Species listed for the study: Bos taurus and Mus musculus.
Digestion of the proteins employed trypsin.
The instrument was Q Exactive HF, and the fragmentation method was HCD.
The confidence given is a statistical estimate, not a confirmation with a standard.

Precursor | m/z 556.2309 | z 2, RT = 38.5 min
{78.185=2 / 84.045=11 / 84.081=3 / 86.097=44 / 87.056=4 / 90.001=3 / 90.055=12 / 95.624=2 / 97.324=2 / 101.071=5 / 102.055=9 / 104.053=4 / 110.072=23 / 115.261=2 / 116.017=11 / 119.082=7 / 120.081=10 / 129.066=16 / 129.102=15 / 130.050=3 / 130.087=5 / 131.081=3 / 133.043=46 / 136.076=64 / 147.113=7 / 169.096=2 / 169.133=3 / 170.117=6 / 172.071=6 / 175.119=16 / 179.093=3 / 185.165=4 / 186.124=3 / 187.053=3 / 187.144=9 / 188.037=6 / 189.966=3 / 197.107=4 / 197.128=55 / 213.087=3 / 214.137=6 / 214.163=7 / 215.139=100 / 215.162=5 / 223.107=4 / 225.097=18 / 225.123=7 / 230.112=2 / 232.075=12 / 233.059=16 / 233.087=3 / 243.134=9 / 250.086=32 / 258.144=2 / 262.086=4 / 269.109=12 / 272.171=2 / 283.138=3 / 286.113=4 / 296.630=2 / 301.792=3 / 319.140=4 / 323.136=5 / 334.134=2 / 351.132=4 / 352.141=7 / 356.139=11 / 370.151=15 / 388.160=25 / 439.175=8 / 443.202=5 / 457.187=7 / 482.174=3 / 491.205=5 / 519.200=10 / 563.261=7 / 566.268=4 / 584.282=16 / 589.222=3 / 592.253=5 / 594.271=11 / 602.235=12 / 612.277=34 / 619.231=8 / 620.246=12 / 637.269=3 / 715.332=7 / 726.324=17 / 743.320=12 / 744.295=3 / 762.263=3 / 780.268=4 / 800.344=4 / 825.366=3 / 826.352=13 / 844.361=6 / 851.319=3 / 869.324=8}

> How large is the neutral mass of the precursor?
1110.447 Da, found by subtracting 1.00728 from the m/z and multiplying the difference by 2.

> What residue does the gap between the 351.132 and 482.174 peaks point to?
Observed 131.042, residue mass 131.040, matched to methionine (M).

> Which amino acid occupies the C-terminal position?
A = alanine.

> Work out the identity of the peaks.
{"immonium E-18": 84.045, "immonium L/I": 86.097, "y1": 90.055, "a1": 102.055, "immonium M": 104.053, "immonium H": 110.072, "immonium C(cam)": 133.043, "immonium Y": 136.076, "a2": 215.139, "b2-18": 225.123, "y2-18": 232.075, "b2": 243.134, "y2": 250.086, "y3": 351.132, "int HMT-18": 352.141, "int SHM": 356.139, "int HMT": 370.151, "int YSH": 388.160, "int SHMT": 457.187, "y4": 482.174, "int YSHM": 519.200, "b5-18": 612.277, "y5": 619.231, "b6-18": 743.320, "b7-18": 844.361, "y7-18": 851.319, "y7": 869.324}

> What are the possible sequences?
- EIYSHMTC[Carbamidomethyl]A (99%)

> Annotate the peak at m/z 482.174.
m/z 482.174, ion y4, the last 4 residues (MTCA), charge 1+.

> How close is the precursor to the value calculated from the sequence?
Referenced to the computed m/z of 556.2310, the error is -0.2 ppm.

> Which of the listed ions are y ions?
y1, y2, y3, y4, y5 and y7.

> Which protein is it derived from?
Guanine nucleotide-binding protein G(t) subunit alpha-1 (GNAT1, P04695, Bos taurus), residues 314 to 322 (not unique: other genes encoding it, 5).